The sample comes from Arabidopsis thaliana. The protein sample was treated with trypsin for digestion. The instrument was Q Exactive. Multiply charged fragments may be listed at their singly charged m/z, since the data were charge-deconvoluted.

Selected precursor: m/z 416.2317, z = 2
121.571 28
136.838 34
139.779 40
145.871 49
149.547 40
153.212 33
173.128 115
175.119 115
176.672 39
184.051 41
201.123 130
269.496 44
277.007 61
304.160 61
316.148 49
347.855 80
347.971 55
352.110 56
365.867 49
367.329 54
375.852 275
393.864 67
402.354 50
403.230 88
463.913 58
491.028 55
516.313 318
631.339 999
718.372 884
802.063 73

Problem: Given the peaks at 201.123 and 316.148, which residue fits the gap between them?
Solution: The difference is 115.025, which corresponds to aspartate (D), residue mass 115.027.

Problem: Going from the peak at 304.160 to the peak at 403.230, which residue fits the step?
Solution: Observed 99.070, residue mass 99.068, matched to valine (V).

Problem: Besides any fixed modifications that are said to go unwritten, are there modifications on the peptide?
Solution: No modification to report.

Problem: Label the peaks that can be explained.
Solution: 175.119 is y1 +R; 304.160 is y2 +E; 403.230 is y3 +V; 516.313 is y4 +L; 631.339 is y5 +D; 718.372 is y6 +S; 201.123 is b2 +LS; 316.148 is b3 +D; 173.128 is a2

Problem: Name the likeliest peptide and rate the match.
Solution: LSDLVER
Confidence in the match: 98%

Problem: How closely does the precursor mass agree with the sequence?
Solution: We calculate m/z 416.2322, so the error is -1.1 ppm.

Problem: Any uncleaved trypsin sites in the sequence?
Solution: Missed sites: 0.

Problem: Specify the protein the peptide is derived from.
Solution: Transcription factor bHLH13 (BHLH13, Q9LNJ5), residues 52 to 58 (shared; other genes: 8).